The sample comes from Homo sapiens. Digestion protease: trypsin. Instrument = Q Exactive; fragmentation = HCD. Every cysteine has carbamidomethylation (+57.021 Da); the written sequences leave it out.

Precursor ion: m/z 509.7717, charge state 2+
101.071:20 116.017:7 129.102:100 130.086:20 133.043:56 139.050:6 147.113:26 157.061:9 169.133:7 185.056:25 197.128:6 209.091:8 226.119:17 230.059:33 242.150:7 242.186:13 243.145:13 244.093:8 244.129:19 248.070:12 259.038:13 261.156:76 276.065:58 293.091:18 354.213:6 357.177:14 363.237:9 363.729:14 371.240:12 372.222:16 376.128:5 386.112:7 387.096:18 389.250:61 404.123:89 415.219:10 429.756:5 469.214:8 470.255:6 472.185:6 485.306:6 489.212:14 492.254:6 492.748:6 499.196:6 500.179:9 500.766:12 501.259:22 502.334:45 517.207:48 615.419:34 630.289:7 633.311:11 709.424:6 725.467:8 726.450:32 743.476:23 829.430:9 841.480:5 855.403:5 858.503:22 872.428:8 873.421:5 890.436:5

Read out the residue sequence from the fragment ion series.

At charge 2+, a precursor m/z of 509.7717 gives a neutral mass of 1017.529 Da.

y series, reading in from the C-terminus, initial value water plus a proton (19.018):
y1 147.113: +128.095 = K
y2 261.156: +114.043 = N
y3 389.250: +128.094 = K
y4 502.334: +113.084 = L/I
y5 615.419: +113.085 = L/I
y6 743.476: +128.057 = Q
y7 858.503: +115.027 = D
Final y -> MH+: 160.03 = C(+57.02)

Starting from a proton (1.007), the b series reads from the N-terminus:
b2 276.065: +275.058 = tentatively C(+57.02) + D, order unknown
b3 404.123: +128.058 = Q
b4 517.207: +113.084 = L/I
b5 630.289: +113.082 = L/I
b7 872.428: +242.139 = tentatively E + L/I, or K + N, order unknown
From the last b ion to the whole peptide (MH+, less water): 128.10 = K

With a calculated mass of 1017.528 Da, CDQLIKNK is the matched peptide. The steps do not tell L from I, so the letters chosen there are not shown by the ladders.

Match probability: 99%
Annotated peaks: 101.07 (Q immonium), 129.10 (y1-H2O), 130.09 (y1-NH3), 133.04 (a1), 147.11 (y1), 242.15 (internal QL), 242.19 (internal IK), 243.15 (y2-H2O), 244.09 (internal DQ), 244.13 (y2-NH3), 248.07 (a2), 261.16 (y2), 276.07 (b2), 357.18 (internal DQL), 363.73 (y6-NH3²⁺), 371.24 (y3-H2O), 372.22 (y3-NH3), 376.13 (a3), 386.11 (b3-H2O), 387.10 (b3-NH3), 389.25 (y3), 404.12 (b3), 429.76 (y7²⁺), 485.31 (y4-NH3), 489.21 (a4), 499.20 (b4-H2O), 500.18 (b4-NH3), 500.77 (parent-H2O²⁺), 501.26 (parent-NH3²⁺), 502.33 (y4), 517.21 (b4), 615.42 (y5), 630.29 (b5), 726.45 (y6-NH3), 743.48 (y6), 841.48 (y7-NH3), 855.40 (b7-NH3), 858.50 (y7), 872.43 (b7)